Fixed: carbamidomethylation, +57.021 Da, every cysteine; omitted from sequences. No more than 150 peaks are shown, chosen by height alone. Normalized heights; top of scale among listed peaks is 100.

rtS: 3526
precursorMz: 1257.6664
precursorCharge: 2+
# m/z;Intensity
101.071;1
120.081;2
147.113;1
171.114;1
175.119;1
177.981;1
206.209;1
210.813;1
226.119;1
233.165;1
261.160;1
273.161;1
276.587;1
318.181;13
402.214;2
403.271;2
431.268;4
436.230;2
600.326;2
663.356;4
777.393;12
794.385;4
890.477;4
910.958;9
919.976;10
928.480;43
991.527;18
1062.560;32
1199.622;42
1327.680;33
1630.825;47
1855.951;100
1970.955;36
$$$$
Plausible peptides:
1. GLFIIDPQGFVQHATINNLGFGR	confident, 99%
Mods: none
Calculated monoisotopic mass: 2513.3179 Da
Share of listed intensity explained: 96%
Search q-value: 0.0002
Peak assignments:
1855.951: y17
1630.825: y15
928.480: y17(2+)
1199.622: y11
1970.955: y18
1327.680: y12
1062.560: y10
991.527: y9
318.181: b3
777.393: y7
919.976: y17-NH3(2+)
663.356: y6
431.268: b4
890.477: y8
436.230: y4
403.271: a4
120.081: immonium F
600.326: y11(2+)
226.119: int PQ
233.165: int LF-CO
261.160: int LF
175.119: y1
171.114: b2
101.071: immonium Q

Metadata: Derived from Polytomella sp. SAG 198.80. The sample: strain: SAG 198.80; material: cells; medium: HAP medium with acetate (1 gC/L); time: exponential growth phase. The peptides result from digestion with trypsin. Which instrument? Q Exactive HF.